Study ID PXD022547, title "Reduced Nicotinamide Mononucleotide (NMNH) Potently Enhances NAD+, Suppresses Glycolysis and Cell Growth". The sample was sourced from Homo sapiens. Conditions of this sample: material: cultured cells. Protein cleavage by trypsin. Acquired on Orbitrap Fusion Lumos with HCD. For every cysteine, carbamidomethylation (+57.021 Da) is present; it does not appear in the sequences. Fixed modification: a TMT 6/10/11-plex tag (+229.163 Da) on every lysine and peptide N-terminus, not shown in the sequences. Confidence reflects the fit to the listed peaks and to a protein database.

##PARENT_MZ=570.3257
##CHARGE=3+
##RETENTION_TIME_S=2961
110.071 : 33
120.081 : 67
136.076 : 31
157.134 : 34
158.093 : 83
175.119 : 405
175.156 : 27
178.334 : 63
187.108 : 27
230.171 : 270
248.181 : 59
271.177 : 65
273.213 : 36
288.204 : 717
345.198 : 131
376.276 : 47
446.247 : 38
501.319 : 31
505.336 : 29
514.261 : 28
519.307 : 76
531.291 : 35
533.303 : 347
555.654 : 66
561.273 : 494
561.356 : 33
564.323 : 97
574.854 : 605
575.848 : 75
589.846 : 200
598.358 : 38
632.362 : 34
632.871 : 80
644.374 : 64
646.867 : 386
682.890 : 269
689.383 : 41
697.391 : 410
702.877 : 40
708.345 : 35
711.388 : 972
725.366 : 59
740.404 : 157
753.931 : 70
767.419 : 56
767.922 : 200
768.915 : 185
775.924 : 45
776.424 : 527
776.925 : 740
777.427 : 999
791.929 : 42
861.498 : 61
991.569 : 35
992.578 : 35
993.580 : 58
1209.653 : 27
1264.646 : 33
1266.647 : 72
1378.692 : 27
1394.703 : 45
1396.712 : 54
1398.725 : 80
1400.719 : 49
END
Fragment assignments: [(175.119, "y1"), (288.204, "y2"), (531.291, "y4"), (644.374, "y5"), (501.319, "y6²⁺"), (574.854, "y7²⁺"), (632.362, "y8²⁺"), (682.890, "y9²⁺"), (345.198, "b1"), (446.247, "b2"), (561.273, "b3"), (708.345, "b4"), (533.303, "b5²⁺"), (589.846, "b6²⁺"), (646.867, "b7²⁺"), (711.388, "b8²⁺"), (158.093, "y1-NH3"), (271.177, "y2-NH3"), (514.261, "y4-NH3"), (702.877, "b8-NH3²⁺"), (564.323, "p-H2O³⁺"), (505.336, "int FK"), (120.081, "immonium F"), (230.171, "tag ion")]
Proposed peptides:
#1 DTDFKLNELR, near certain
Mass error: -0.5 ppm | Share of listed intensity explained: 53% | Bonds covered: 9 of 9 | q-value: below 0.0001 | Protein: Serotransferrin (TF, Q29443) | Protein positions: 122-131 | Species: Bos taurus | Observed mass: 1707.955 Da | Residues the ladder does not order: none